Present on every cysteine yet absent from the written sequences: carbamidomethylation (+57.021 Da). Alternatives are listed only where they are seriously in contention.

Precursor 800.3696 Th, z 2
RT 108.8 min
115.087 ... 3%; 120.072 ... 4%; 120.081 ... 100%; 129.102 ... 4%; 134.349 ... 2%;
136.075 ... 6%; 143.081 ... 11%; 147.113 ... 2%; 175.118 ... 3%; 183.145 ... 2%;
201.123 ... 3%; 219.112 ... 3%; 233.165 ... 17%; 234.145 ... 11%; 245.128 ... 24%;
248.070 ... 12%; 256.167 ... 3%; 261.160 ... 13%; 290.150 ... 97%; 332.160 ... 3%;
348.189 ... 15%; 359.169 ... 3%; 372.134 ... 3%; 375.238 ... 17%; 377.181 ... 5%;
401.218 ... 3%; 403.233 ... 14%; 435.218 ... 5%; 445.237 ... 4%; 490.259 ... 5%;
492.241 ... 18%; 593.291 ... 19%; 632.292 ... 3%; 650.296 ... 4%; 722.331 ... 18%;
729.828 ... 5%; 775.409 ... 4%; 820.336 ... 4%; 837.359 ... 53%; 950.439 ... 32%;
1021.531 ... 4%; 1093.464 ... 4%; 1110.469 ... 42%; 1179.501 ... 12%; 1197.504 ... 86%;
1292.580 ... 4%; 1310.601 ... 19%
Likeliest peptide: AAFLSCIDETGSNSK
Probability correct: 0.99
Modifications: only the fixed ones | Calculated monoisotopic mass: 1598.7246 Da | Matched intensity: 89% | Cleavages seen: 13 of 14 | Source protein: Solute-binding protein family 5 domain-containing protein (THAPSDRAFT_bd938, B8LEL7) | Position in protein: 566-580 | Order taken from the database: none
Assignments:
115.087 ... 3% = a2; 120.072 ... 4% = n/a; 120.081 ... 100% = imm. F; 129.102 ... 4% = y1-H2O; 134.349 ... 2% = n/a;
136.075 ... 6% = n/a; 143.081 ... 11% = b2; 147.113 ... 2% = y1; 175.118 ... 3% = n/a; 183.145 ... 2% = n/a;
201.123 ... 3% = LS internal; 219.112 ... 3% = AF internal; 233.165 ... 17% = FL-CO internal; 234.145 ... 11% = y2; 245.128 ... 24% = n/a;
248.070 ... 12% = SC internal; 256.167 ... 3% = n/a; 261.160 ... 13% = FL internal; 290.150 ... 97% = b3; 332.160 ... 3% = n/a;
348.189 ... 15% = y3; 359.169 ... 3% = n/a; 372.134 ... 3% = n/a; 375.238 ... 17% = a4; 377.181 ... 5% = n/a;
401.218 ... 3% = n/a; 403.233 ... 14% = b4; 435.218 ... 5% = y4; 445.237 ... 4% = n/a; 490.259 ... 5% = b5;
492.241 ... 18% = y5; 593.291 ... 19% = y6; 632.292 ... 3% = b6-H2O; 650.296 ... 4% = b6; 722.331 ... 18% = y7;
729.828 ... 5% = n/a; 775.409 ... 4% = n/a; 820.336 ... 4% = y8-NH3; 837.359 ... 53% = y8; 950.439 ... 32% = y9;
1021.531 ... 4% = n/a; 1093.464 ... 4% = n/a; 1110.469 ... 42% = y10; 1179.501 ... 12% = y11-H2O; 1197.504 ... 86% = y11;
1292.580 ... 4% = y12-H2O; 1310.601 ... 19% = y12

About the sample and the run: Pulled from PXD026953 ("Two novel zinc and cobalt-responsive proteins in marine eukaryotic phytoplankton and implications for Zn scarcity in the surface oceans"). The sample: organism: Thalassiosira pseudonana; strain: CCMP1335; material: whole cells; treatment: zinc added (no cobalt); time: log phase; medium: EDTA-buffered trace metal seawater medium. The enzyme used for digestion was trypsin. Instrument = Q Exactive.